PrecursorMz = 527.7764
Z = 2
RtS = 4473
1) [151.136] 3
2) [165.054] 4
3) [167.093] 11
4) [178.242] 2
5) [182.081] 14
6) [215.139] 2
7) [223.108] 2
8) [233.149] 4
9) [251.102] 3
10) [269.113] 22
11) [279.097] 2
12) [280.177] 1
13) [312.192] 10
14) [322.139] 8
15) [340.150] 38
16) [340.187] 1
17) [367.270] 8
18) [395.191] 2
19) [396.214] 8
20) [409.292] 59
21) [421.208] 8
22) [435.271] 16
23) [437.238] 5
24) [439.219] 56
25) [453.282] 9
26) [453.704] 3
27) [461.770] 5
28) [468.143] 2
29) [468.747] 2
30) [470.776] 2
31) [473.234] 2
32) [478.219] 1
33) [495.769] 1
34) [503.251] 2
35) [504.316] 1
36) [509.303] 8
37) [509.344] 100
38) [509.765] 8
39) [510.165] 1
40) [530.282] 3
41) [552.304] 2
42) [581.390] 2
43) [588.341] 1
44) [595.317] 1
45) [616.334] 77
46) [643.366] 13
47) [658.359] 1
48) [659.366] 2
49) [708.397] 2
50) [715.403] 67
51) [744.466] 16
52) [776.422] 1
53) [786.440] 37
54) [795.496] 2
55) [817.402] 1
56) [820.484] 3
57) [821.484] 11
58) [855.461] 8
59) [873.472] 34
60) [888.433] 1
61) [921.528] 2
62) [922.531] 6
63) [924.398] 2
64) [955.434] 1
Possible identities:
  YPELLVASY, 99%
Mods: none
Cleavages seen: 5 of 8
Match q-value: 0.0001
Species: Homo sapiens
Residues whose order the peaks leave open: Y1-L4
What each peak is:
* 182.081 = y1
* 251.102 = y2-H2O
* 269.113 = y2
* 322.139 = y3-H2O
* 340.150 = y3
* 340.187 = internal-PEL
* 421.208 = y4-H2O
* 439.219 = y4
* 503.251 = b4
* 552.304 = y5
* 588.341 = a5
* 616.334 = b5
* 715.403 = b6
* 776.422 = y7-H2O
* 786.440 = b7
* 855.461 = b8-H2O
* 873.472 = b8

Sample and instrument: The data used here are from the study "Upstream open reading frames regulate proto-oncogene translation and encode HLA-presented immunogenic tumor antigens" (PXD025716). The sample was prepared from Homo sapiens. The sample: material: CD34-enriched hematopoietic progenitor cells from mobilized blood; clinical group: benign (no hematological malignancy); extract: HLA class I peptides (W6/32 immunoaffinity); method: nano-LC-MS/MS, Orbitrap Fusion Lumos, CID, positive. Note that the peptides were measured with no protease digestion. The peptide ions were fragmented by CID.